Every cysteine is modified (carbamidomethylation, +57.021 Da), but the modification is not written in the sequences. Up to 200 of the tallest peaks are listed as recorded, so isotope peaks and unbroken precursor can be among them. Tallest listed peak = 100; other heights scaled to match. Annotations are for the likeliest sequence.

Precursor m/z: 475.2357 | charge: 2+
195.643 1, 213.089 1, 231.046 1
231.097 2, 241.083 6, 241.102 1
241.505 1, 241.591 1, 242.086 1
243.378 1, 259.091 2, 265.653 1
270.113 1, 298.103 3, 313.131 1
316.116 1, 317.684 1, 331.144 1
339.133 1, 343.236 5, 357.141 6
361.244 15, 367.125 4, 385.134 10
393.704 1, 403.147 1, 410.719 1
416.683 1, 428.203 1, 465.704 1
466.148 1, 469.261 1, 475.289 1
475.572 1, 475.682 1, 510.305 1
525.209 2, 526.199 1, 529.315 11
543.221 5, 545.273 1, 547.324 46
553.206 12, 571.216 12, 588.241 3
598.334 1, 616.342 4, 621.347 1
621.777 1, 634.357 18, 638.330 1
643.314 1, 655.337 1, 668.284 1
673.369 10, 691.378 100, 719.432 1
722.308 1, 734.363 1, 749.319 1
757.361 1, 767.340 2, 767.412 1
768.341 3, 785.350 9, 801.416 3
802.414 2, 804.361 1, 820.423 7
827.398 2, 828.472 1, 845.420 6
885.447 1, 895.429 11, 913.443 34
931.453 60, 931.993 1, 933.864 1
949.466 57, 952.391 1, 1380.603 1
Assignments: 361.244 = y2; 547.324 = y3; 634.357 = y4; 317.684 = y4 2+; 691.378 = y5; 820.423 = y6; 410.719 = y6 2+; 259.091 = b2; 316.116 = b3; 403.147 = b4; 343.236 = y2-H2O; 529.315 = y3-H2O; 616.342 = y4-H2O; 673.369 = y5-H2O; 241.083 = b2-H2O; 298.103 = b3-H2O; 385.134 = b4-H2O; 571.216 = b5-H2O; 785.350 = b6-H2O; 231.097 = a2; 949.466 = prec; 545.273 = int(GSWK[hydroxyisobutyryl])
First choice: EEGSWK[hydroxyisobutyryl]K
Chance of being right: 85%
Next best: something unlisted (15%)
Error: +1.7 ppm | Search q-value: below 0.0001 | Protein match: Sodium/potassium-transporting ATPase subunit beta-1 (Atp1b1, P14094) | Order taken from the database: K6-K7

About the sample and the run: Organism of origin: Mus musculus. Sample details: material: kidney. The protease here was trypsin. Measured on timsTOF Pro. These are deconvoluted peaks, so an ion of higher charge, the precursor included, can appear at its 1+ m/z.